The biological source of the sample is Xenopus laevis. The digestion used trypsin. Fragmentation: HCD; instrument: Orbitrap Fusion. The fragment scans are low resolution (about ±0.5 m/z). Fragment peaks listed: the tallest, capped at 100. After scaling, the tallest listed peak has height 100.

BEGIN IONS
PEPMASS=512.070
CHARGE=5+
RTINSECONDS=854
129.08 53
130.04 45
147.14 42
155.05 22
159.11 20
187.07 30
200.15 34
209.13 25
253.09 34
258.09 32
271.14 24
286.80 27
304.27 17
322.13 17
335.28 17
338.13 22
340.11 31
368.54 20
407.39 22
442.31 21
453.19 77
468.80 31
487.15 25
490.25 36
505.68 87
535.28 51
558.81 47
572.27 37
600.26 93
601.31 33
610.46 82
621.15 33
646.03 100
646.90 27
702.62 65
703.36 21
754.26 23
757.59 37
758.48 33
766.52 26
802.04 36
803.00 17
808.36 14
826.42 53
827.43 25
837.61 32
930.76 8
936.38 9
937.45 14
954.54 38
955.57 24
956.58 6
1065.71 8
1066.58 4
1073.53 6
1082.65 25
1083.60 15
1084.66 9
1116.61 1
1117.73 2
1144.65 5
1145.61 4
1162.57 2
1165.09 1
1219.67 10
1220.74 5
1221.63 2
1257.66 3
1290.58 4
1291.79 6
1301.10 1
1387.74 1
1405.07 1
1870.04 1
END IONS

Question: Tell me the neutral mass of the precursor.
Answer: With 1.00728 as the proton mass, (m/z − 1.00728) × 5 = 2555.314 Da.

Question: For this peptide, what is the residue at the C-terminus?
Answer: Lysine, symbol K.

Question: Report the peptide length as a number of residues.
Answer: Its length is 23 residues.

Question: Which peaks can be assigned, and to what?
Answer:
646.03,y11(2+)
600.26,b5
610.46,y10(2+) or b17(3+)
453.19,b4
702.62,y12(2+)
129.08,y1-H2O
826.42,y7
535.28,y14(3+) or b15(3+)
558.81,y15(3+)
147.14,y1
954.54,y8
757.59,y13-H2O(2+)
802.04,b15(2+) or y14(2+)
601.31,b5 M+1
837.61,y15(2+)
258.09,y2-H2O
468.80,y12(3+)
766.52,y13(2+)
1082.65,y9
827.43,y7 M+1
955.57,y8 M+1
754.26,b7
338.13,b3
442.31,b8(2+)
1083.60,y9 M+1
937.45,y8-NH3 or b9-NH3
808.36,y7-H2O
1219.67,y10
936.38,b9-H2O
930.76,y17(2+)
1065.71,y9-NH3
1220.74,y10 M+1
1290.58,y11
1066.58,y9-NH3 M+1

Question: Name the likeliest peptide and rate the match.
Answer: LSHDFPGEAAQIAHQKPRPTVEK, probability 99%

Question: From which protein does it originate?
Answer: Death-associated protein-like 1.L (dapl1.L, A3KMT2), residues 75 to 97; number of other genes with the same peptide: 1.

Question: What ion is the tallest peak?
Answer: What appears at m/z 646.03 is y11(2+), namely the last 11 residues (AHQKPRPTVEK), charge 2+.

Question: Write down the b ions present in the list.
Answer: b3, b4, b5, b7 and b8.